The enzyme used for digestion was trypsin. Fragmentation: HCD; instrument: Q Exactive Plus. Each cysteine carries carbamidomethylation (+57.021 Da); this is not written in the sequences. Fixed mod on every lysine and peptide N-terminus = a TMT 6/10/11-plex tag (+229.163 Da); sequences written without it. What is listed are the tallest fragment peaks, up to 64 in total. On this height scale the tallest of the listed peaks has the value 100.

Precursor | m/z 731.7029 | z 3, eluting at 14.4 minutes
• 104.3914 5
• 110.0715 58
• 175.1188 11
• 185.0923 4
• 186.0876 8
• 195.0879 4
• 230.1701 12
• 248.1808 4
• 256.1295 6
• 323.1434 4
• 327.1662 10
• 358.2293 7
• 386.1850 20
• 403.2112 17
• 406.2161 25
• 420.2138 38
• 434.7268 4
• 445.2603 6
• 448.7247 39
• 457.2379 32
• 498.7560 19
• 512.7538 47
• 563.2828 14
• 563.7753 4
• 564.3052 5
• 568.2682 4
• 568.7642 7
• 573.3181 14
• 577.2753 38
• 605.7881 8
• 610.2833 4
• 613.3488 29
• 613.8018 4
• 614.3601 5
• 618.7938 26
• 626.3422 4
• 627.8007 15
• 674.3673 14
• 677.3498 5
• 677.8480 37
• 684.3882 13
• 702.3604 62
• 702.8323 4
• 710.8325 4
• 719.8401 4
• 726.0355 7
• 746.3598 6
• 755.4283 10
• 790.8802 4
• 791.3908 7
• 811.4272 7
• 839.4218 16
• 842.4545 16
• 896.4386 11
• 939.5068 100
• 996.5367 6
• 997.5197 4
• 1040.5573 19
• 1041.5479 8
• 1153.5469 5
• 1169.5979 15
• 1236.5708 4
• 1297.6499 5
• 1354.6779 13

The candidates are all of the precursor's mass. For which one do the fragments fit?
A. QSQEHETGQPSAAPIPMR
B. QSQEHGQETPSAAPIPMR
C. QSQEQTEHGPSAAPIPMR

Chosen: B (QSQEHGQETPSAAPIPMR). Series b and y, matched ions: 20 for A, 26 for B and 17 for C.

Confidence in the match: confident, 99%
Interpreted peaks:
mz,ion
175.1188,y1+
403.2112,y3+
613.3488,y5+
684.3882,y6+
755.4283,y7+
842.4545,y8+
939.5068,y9+
1040.5573,y10+
1169.5979,y11+
1297.6499,y12+
1354.6779,y13+
677.8480,y13++
358.2293,b1+
445.2603,b2+
573.3181,b3+
702.3604,b4+
839.4218,b5+
420.2138,b5++
896.4386,b6+
448.7247,b6++
512.7538,b7++
1153.5469,b8+
577.2753,b8++
627.8007,b9++
719.8401,b11++
790.8802,b13++
386.1850,y3-NH3+
568.2682,b8-H2O++
568.7642,b8-NH3++
1236.5708,b9-H2O+
618.7938,b9-H2O++
710.8325,b11-H2O++
674.3673,a4+
811.4272,a5+
726.0355,prec-NH3+++
185.0923,int(PS)
186.0876,int(GQ)
195.0879,int(HG)
256.1295,int(PSA)
323.1434,int(HGQ)
327.1662,int(PSAA)
110.0715,imm(H)
230.1701,intact tag